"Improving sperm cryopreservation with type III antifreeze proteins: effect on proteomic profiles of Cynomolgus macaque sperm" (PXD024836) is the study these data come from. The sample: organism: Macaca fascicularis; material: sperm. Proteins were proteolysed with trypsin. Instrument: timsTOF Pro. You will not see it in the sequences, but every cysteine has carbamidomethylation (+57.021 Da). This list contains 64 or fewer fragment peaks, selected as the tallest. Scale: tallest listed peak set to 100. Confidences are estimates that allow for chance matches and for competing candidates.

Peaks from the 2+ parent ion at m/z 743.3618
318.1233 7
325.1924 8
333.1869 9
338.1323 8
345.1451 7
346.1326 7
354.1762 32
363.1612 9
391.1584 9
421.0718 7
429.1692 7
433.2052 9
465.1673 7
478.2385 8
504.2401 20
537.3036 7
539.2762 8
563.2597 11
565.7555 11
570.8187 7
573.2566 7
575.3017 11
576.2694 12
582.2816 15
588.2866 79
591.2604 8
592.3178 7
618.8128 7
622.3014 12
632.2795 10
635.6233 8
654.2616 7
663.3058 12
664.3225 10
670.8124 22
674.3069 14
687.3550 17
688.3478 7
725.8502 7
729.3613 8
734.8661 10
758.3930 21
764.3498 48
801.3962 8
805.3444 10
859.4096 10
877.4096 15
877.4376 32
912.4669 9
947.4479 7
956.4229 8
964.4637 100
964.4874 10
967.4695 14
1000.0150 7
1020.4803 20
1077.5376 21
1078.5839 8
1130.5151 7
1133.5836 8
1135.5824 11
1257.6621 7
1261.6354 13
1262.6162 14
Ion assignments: y2+ at 333.19, internal-SSY at 338.13, b4-H2O+ at 391.16, b5-H2O+ at 504.24, y9++ at 539.28, y4+ at 576.27, b6-H2O+ at 591.26, y5+ at 663.31, y11++ at 664.32, y6+ at 764.35, y7-H2O+ at 859.41, y7+ at 877.44, y8-NH3+ at 947.45, y8+ at 964.46, y9+ at 1077.54
Best match: ASSYLSLTSDQWK - 99%
Modified residues: none; Mass error: -3.8 ppm; Backbone bonds with an ion: 8 of 12; Observed mass: 1484.709 Da; Specificity: one end was not made by the enzyme; Order not fixed by the main ion series: A1-S2, S3-Y4, D10-Q11, W12-K13